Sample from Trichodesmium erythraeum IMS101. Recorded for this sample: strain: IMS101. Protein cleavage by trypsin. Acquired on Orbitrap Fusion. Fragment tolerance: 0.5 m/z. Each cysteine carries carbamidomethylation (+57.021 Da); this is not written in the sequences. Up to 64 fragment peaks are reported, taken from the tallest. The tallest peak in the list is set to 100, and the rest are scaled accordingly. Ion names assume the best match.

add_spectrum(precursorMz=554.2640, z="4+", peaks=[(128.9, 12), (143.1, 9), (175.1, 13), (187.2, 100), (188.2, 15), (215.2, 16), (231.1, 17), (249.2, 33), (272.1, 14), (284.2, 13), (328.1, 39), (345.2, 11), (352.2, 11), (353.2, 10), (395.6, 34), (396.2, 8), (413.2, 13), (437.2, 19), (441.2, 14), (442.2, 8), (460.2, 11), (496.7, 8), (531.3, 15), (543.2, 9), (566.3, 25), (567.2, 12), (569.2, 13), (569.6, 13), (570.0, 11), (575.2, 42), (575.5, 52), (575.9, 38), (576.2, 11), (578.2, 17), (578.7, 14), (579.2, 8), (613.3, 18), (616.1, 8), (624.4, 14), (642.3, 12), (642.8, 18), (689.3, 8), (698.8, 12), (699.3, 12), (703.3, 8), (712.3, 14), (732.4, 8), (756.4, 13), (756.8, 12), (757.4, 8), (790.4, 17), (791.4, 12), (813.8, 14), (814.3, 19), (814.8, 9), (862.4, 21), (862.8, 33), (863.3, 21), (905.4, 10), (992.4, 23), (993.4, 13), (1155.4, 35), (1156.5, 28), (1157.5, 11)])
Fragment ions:
y_1 +R	175.1
y_3 +YV	437.2
y_4 +E	566.3
y_6 +SH	790.4
y_6++	395.6
y_7 +D	905.4
y_8 +S	992.4
y_8++	496.7
y_9 +Y	1155.4
y_9++	578.2
y_10++ +K	642.8
y_11++ +L	698.8
y_13++ +DD	813.8
y_13+++	543.2
y_14++ +P	862.8
y_14+++	575.5
b_2 +TL	215.2
a_2	187.2
y_5++ or b_6++	352.2
y_5 or b_6	703.3
y_12++ or b_13++	756.4
y_4 iso1	567.2
y_8 iso1	993.4
y_9 iso1	1156.5
Candidate peptides: {"TLEFPDDLKYSDSHEYVR": "very high, 99%"}
Mods: none
Monoisotopic mass: 2213.0277 Da
Backbone bonds with an ion: 12 of 17
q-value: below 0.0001
Source protein: Glycine cleavage system H protein (gcvH, Q10UY0)
Residues the ladder does not order: T1-L2, E3-F4, S13-H14, Y16-V17